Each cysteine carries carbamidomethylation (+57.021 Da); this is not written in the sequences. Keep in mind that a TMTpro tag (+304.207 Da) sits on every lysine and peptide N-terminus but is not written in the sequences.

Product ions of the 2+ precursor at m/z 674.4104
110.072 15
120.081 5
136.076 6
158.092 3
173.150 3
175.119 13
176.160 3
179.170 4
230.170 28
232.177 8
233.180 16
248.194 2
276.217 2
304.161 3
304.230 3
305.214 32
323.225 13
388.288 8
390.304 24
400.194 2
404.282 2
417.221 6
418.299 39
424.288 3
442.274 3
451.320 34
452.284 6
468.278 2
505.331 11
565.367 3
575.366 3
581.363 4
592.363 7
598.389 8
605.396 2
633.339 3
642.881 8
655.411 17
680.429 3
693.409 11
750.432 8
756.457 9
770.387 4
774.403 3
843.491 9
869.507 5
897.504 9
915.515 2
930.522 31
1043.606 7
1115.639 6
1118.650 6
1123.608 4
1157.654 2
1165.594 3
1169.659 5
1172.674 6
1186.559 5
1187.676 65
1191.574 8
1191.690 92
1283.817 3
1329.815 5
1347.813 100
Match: ISSTGFK - 99%
PTMs: only the fixed ones | Molecular formula: C49[13C]14H104N10[15N]4O17 | Calculated mass: 1346.8055 Da | Precursor error: +0.6 ppm | Share of listed intensity explained: 47% | Bond coverage: 6 of 6 | Organism: Python bivittatus | Residues the ladder does not order: none
Explained peaks:
* 1347.81 = precursor
* 418.30 = b1
* 451.32 = y1
* 305.21 = cleaved tag
* 930.52 = y6
* 390.30 = a1
* 655.41 = y3
* 505.33 = b2
* 693.41 = b4
* 843.49 = y5
* 897.50 = b6
* 756.46 = y4
* 750.43 = b5
* 598.39 = y2
* 592.36 = b3
* 869.51 = a6
* 120.08 = immonium F
* 581.36 = y2-NH3

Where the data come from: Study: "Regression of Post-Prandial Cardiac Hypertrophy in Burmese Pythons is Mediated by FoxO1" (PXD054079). The sample was taken from Python bivittatus. Conditions of this sample: material: heart ventricle tissue; mixed: pooled feeding timepoints (TMT multiplex). Proteins were proteolysed with trypsin. Instrument for these spectra: Q Exactive HF-X. Fragment peaks have been charge-reduced to 1+ wherever their charge could be determined.